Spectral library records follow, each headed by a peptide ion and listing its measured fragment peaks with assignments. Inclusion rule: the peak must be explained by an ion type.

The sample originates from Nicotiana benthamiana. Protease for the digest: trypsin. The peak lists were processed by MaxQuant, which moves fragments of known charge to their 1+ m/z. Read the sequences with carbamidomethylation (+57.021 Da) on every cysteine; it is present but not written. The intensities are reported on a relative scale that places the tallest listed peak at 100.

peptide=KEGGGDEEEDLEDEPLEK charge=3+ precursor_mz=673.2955
102.055 49 E immonium
129.102 18 y1-H2O
130.086 5 y1-NH3
147.112 12 y1
201.123 19 int. DL-CO
215.139 5 int. LE-CO
227.066 6 int. DE-H2O
229.118 4 int. DL
240.133 6 b2-H2O
241.082 7 int. EE-H2O
243.133 6 int. LE
245.077 11 int. DE
258.144 7 b2
259.092 6 int. EE
276.155 4 y2
340.187 7 int. EPL
486.292 49 y4
544.233 13 b6
597.321 8 y5-H2O
615.335 15 y5
730.362 62 y6
802.321 34 b8
841.396 10 y7-H2O
859.402 70 y7
931.355 12 b9
972.488 21 y8
1028.379 8 b10-H2O
1046.389 100 b10
1087.518 19 y9
1159.469 5 b11
How sure: almost certain

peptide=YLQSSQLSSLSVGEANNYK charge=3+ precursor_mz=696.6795
101.071 12 Q immonium
129.102 17 y1-H2O
136.076 47 Y immonium
147.113 14 y1
157.097 7 int. VG
159.113 10 int. SV-CO
173.128 6 int. LS-CO
187.107 6 int. SV
201.123 8 int. LS
249.160 19 a2
277.154 11 b2
310.175 6 y2
357.178 7 int. VGEA
405.214 7 b3
538.262 9 y4
609.299 15 y5
689.322 6 b6-H2O
707.335 14 b6
738.340 14 y6
795.362 100 y7
802.403 6 b7-H2O
820.420 20 b7
889.439 11 b8-H2O
894.432 25 y8
907.454 5 b8
976.472 11 b9-H2O
981.463 37 y9
994.490 6 b9
1176.588 9 b11-H2O
1181.574 5 y11
1268.616 5 y12
How sure: almost certain

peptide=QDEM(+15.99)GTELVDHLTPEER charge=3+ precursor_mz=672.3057
101.071 26 a1
102.055 15 E immonium
110.071 30 H immonium
175.119 34 y1
244.093 28 b2
304.162 21 y2
356.108 16 b3-NH3
530.257 46 y4
631.302 63 y5
744.388 38 y6
881.446 35 y7
996.470 43 y8
1208.625 20 y10
1337.668 23 y11
1438.713 14 y12
1477.721 15 y13-H2O
1495.738 100 y13
1642.768 22 y14
How sure: almost certain

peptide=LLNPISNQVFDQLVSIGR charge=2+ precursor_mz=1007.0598
120.081 5 F immonium
175.119 5 y1
183.149 11 int. PI-CO
199.180 11 a2
211.144 6 int. PI
212.103 4 int. NP
227.175 15 b2
228.134 3 int. LN
232.140 25 y2
298.175 5 int. PIS
325.187 12 int. LNP
341.218 19 b3
345.224 7 y3
412.219 6 int. NPIS
432.256 42 y4
438.271 9 b4
523.360 5 a5
531.325 12 y5
540.278 5 int. PISNQ
551.355 3 b5
639.344 6 int. PISNQV
644.409 8 y6
772.467 16 y7
863.461 3 b8-NH3
880.489 5 b8
887.494 17 y8
979.559 5 b9
1034.562 52 y9
1133.631 33 y10
1241.652 4 b11
1244.671 4 y11-NH3
1261.691 17 y11
1375.732 27 y12
1445.739 5 y13-NH3
1462.764 75 y13
1575.850 8 y14
1655.880 19 y15-NH3
1672.901 100 y15
1768.925 6 y16-H2O
1786.944 15 y16
How sure: almost certain